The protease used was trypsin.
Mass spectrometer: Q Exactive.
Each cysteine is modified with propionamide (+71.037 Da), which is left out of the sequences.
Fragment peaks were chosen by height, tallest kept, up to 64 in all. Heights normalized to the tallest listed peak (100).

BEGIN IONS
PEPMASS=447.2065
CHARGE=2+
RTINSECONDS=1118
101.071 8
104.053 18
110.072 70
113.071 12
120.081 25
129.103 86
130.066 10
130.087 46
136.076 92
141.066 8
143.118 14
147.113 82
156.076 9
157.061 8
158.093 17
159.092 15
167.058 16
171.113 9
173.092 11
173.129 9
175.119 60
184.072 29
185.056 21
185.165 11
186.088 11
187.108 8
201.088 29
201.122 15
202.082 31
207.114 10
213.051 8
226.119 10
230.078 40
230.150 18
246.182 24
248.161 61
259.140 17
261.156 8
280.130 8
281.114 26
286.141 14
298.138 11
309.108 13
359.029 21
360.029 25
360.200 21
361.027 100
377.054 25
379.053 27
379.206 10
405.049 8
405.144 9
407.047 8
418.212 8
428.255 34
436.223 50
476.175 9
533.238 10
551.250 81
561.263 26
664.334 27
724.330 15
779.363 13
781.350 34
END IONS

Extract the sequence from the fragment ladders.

Precursor: m/z 447.2065; charge: 2+; neutral mass: 892.398 Da.

y ladder, starting at 19.018 for water plus a proton, read from the C-terminus:
y1 147.113: +128.095 = K
y2 248.161: +101.048 = T
y4 436.223: +188.062 = a gap that could be G + M, or S + T
y5 551.250: +115.027 = D
y6 664.334: +113.084 = L/I
y7 779.363: +115.029 = D
Last y ion to whole peptide (MH+): 114.04 = N

So far the sequence reads NDLD<188.062>TK, with masses in place of the unread parts. I and L are not distinguished.

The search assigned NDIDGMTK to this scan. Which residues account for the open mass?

GM accounts for the 188.062 gap (calc. 188.062).
Total: 892.396 Da calculated, 892.398 Da from the precursor.

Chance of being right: 0.99
Peaks accounted for: 147.113 = y1+, 248.161 = y2+, 436.223 = y4+, 551.250 = y5+, 664.334 = y6+, 779.363 = y7+, 230.078 = b2+, 129.103 = y1-H2O+, 130.087 = y1-NH3+, 230.150 = y2-H2O+, 418.212 = y4-H2O+, 533.238 = y5-H2O+, 213.051 = b2-NH3+, 202.082 = a2+, 286.141 = int. IDG, 405.144 = int. DGMT, 104.053 = imm. M